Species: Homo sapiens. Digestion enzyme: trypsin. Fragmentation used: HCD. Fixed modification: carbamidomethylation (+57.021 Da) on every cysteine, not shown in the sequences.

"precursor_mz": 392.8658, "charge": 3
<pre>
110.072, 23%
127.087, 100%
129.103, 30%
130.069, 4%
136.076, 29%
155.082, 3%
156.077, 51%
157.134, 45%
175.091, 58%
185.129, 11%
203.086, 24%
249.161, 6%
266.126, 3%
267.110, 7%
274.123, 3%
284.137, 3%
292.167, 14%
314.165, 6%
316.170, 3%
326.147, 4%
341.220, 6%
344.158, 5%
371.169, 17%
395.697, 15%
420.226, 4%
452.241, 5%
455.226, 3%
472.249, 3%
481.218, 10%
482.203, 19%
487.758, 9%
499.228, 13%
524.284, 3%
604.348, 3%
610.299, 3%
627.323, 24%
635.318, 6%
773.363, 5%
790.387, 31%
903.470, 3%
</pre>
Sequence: AMAIYKQSQH - 0.99
Mods: none
Elemental formula: C51H81N15O15S
Mass error: -0.1 ppm
Explained intensity: 73%
Protein match: Cellular tumor antigen p53 (TP53, P04637)
Taxon: Homo sapiens
Measured neutral mass: 1175.576 Da
Order taken from the database: A1-M2
Assigned peaks:
110.072	immonium H
136.076	immonium Y
156.077	y1+
157.134	internal-AI-CO
175.091	a2+
185.129	internal-AI
203.086	b2+
266.126	y2-H2O+
267.110	y2-NH3+
274.123	b3+
284.137	y2+
292.167	internal-YK
314.165	y5++
316.170	internal-MAI
326.147	internal-QSQ-H2O
344.158	internal-QSQ
371.169	y3+
395.697	y6++
420.226	internal-YKQ
452.241	y7++
481.218	y4-H2O+
482.203	y4-NH3+
487.758	y8++
499.228	y4+
610.299	y5-NH3+
627.323	y5+
773.363	y6-NH3+
790.387	y6+
903.470	y7+